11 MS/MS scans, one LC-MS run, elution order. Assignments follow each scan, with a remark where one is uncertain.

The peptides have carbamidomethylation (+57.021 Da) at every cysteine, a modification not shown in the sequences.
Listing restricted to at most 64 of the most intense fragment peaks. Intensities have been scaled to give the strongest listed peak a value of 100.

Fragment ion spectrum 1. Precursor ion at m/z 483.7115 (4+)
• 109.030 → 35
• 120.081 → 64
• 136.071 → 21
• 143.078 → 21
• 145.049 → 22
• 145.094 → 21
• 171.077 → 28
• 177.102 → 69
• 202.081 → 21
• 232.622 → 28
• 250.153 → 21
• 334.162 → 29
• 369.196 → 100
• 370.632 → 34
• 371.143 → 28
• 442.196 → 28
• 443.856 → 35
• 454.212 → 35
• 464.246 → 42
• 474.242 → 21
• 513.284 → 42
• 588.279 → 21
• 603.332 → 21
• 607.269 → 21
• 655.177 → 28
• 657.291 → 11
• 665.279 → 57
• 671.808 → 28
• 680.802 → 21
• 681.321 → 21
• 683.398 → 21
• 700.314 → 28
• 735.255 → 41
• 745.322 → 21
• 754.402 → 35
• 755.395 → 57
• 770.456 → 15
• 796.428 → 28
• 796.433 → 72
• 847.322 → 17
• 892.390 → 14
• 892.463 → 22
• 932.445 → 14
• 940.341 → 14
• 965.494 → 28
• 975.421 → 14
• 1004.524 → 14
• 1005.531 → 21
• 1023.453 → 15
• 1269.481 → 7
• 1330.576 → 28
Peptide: unknown

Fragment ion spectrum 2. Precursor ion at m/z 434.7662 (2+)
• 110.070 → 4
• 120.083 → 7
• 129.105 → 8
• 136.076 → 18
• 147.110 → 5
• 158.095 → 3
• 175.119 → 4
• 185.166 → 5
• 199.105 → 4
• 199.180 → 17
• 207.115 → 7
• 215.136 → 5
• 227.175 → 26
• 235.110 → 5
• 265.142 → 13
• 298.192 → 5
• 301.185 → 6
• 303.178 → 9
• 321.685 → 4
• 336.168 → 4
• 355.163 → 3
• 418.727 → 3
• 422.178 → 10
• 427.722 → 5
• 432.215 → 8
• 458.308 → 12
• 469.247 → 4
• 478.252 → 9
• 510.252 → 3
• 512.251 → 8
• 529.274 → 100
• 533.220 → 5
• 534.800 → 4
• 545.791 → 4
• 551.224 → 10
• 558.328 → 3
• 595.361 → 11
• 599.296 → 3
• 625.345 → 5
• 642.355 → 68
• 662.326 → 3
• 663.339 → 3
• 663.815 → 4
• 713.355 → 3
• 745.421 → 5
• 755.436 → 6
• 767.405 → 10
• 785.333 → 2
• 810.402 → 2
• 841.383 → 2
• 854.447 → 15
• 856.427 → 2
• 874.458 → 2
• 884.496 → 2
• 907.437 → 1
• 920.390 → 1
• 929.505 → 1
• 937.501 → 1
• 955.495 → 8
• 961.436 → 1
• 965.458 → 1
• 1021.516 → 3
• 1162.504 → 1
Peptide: LILPEGAR [0.95]
Cleavages seen: 6 of 7 | Order taken from the database: G6-A7
Explained peaks:
* 529.274 = y5
* 642.355 = y6
* 227.175 = b2
* 199.180 = a2
* 265.142 = y5++
* 303.178 = y3
* 512.251 = y5-NH3
* 432.215 = y4
* 755.436 = y7
* 175.119 = y1
* 321.685 = y6++
* 158.095 = y1-NH3
* 355.163 = internal PEGA

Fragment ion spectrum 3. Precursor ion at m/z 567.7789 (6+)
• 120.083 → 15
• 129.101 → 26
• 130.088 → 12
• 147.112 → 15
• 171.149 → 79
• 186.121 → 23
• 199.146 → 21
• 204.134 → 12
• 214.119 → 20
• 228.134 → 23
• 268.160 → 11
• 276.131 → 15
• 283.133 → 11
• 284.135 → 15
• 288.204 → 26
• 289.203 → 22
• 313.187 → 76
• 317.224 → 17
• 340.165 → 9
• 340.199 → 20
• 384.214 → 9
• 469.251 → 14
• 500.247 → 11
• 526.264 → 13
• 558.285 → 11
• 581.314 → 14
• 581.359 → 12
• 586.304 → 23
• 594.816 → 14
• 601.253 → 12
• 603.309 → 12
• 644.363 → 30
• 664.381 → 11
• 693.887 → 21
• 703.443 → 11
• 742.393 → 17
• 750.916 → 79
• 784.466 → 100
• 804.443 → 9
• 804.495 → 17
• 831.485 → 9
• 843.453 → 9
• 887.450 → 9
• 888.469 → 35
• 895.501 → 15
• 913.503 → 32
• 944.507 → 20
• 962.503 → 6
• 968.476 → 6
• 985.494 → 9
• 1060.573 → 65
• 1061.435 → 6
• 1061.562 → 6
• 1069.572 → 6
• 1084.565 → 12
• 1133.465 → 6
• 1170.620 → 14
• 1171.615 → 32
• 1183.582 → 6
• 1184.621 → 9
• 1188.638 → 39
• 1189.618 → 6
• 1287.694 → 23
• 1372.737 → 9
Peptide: unknown

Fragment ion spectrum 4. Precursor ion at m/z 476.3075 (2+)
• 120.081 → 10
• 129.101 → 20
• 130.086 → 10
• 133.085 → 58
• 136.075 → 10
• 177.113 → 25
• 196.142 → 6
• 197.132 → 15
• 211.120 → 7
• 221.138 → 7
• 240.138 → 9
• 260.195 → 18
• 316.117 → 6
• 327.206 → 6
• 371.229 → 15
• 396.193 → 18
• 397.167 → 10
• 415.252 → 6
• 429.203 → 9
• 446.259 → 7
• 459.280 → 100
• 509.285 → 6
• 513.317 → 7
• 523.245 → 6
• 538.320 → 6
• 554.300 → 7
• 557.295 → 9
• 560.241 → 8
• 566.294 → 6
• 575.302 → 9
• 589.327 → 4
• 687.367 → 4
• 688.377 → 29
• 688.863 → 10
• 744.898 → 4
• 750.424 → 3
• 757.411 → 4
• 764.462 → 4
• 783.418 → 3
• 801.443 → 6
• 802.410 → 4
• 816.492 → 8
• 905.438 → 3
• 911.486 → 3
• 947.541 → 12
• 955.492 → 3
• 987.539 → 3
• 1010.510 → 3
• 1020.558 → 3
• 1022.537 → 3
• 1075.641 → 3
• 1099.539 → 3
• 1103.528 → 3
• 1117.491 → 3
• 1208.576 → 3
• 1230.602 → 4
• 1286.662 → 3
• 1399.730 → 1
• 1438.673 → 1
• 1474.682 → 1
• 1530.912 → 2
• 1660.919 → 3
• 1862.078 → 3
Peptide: no peptide assigned

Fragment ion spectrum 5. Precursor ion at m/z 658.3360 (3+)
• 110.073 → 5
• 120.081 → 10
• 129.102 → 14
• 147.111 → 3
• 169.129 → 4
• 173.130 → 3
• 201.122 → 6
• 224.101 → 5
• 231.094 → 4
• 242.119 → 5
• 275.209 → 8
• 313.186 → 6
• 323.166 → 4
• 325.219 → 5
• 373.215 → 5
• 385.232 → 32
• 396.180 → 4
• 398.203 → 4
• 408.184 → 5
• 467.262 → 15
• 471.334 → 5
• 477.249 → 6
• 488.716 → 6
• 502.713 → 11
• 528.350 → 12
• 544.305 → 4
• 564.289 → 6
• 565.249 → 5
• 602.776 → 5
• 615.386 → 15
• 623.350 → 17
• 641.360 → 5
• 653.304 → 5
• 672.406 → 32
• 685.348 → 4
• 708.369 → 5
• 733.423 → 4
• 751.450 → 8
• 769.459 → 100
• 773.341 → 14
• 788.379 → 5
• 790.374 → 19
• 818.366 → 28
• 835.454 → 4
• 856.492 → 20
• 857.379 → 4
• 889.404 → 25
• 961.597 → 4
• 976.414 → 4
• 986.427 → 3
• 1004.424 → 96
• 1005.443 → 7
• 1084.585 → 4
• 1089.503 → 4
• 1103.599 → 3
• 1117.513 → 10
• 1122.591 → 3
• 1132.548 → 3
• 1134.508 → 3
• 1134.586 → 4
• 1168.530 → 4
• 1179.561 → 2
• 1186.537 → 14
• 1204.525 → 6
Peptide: unassigned

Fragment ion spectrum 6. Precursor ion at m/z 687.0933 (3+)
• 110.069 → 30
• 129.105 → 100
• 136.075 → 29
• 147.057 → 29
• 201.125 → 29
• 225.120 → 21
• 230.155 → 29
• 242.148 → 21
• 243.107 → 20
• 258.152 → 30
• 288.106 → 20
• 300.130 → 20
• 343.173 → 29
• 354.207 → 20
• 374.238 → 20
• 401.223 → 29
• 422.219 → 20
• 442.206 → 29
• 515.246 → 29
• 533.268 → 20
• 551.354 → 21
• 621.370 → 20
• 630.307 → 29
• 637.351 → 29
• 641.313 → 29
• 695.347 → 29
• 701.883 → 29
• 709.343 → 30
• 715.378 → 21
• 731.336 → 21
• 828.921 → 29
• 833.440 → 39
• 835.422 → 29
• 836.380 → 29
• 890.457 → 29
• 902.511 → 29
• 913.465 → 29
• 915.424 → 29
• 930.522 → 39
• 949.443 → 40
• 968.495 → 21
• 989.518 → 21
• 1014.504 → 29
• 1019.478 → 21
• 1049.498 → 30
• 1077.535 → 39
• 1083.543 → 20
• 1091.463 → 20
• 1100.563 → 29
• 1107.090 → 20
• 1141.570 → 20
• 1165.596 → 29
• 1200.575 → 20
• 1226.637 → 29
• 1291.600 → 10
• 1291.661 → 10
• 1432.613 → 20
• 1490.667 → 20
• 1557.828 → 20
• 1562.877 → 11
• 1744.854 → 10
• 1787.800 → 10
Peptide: not identified

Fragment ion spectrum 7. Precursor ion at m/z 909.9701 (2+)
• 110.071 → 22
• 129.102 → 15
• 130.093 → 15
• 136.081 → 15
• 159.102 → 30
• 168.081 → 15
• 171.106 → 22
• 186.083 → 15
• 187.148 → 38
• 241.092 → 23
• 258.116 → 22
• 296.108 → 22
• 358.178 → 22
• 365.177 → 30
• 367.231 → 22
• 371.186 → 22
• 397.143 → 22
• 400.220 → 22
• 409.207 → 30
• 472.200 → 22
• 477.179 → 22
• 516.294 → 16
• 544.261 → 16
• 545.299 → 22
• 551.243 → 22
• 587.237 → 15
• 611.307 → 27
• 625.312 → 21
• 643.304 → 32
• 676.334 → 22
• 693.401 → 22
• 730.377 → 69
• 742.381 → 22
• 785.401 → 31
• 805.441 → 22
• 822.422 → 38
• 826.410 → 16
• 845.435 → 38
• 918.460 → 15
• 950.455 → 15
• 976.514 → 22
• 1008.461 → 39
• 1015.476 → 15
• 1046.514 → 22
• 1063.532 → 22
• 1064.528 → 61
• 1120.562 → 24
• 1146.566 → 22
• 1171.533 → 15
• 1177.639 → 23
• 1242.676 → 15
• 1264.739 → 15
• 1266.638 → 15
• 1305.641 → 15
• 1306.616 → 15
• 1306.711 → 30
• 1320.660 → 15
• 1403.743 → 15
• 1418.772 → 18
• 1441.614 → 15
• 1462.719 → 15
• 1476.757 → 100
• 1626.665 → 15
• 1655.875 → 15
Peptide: not identified

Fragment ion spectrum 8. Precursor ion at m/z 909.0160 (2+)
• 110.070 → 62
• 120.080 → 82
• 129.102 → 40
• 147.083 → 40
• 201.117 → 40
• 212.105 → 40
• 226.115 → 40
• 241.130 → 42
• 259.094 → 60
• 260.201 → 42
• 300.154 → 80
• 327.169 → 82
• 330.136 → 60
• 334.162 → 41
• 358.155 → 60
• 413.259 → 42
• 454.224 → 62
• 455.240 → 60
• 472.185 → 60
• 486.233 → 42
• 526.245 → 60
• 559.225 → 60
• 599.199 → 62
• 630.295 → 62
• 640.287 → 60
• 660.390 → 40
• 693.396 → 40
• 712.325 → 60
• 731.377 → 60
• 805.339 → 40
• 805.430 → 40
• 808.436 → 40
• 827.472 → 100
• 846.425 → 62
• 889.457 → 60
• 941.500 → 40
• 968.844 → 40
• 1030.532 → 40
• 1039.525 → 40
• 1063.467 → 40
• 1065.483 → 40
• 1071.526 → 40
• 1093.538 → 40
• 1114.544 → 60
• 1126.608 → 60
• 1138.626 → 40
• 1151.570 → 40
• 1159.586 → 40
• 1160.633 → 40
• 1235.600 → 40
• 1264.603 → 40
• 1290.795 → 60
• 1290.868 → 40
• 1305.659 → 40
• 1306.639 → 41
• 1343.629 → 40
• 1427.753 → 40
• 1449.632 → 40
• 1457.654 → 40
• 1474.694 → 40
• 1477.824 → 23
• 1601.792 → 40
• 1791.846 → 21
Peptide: unassigned

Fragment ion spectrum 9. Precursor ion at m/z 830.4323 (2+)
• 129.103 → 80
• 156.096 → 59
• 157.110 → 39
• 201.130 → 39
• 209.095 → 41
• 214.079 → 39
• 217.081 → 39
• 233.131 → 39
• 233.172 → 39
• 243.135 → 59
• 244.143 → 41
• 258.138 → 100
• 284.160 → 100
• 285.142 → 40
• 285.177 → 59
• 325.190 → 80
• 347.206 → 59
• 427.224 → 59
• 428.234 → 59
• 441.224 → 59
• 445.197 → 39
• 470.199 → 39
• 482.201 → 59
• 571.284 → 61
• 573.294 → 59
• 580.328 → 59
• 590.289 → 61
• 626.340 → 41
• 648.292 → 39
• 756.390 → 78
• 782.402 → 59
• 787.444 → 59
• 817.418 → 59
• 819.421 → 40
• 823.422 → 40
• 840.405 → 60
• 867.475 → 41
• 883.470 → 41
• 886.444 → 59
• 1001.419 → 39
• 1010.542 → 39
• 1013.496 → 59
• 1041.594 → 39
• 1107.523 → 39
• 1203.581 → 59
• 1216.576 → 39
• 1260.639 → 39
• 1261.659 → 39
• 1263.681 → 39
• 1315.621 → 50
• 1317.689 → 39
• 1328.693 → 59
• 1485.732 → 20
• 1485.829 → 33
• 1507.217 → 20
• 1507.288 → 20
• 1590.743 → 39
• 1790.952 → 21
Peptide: no reliable match

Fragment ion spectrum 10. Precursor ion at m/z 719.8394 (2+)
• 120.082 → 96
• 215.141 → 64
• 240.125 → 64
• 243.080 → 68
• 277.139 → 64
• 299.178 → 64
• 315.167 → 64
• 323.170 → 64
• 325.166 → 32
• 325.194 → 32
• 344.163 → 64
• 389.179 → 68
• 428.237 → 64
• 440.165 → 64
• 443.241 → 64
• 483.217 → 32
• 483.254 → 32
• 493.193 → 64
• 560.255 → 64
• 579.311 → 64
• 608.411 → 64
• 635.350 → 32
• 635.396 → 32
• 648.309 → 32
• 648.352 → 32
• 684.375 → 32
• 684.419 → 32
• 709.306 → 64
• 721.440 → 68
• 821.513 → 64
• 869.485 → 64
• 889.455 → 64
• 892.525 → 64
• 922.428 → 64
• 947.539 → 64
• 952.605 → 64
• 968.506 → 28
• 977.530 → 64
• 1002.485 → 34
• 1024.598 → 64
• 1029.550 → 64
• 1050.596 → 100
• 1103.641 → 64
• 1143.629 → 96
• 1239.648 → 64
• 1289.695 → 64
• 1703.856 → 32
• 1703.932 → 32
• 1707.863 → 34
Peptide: no confident match

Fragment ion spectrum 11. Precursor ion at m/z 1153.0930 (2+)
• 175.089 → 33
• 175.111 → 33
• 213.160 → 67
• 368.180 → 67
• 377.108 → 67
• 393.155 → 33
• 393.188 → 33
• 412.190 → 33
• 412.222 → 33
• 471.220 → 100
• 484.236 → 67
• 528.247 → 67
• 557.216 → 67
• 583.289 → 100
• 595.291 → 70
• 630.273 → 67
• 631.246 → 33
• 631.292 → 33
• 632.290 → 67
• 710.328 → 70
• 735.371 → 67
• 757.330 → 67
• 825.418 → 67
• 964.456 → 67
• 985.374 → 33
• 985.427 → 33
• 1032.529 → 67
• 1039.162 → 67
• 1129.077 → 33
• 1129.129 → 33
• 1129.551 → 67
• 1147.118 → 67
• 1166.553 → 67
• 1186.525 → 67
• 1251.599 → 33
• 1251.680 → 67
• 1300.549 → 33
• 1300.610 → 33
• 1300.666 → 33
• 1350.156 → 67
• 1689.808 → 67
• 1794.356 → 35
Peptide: unknown

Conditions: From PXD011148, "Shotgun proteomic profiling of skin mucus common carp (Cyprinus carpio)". The sample was prepared from Cyprinus carpio. Recorded for this sample: material: skin mucus; treatment: non-exposed control; group: non-exposed control. Peptides were generated by digestion with trypsin. Tandem mass spectra were obtained on TripleTOF 5600.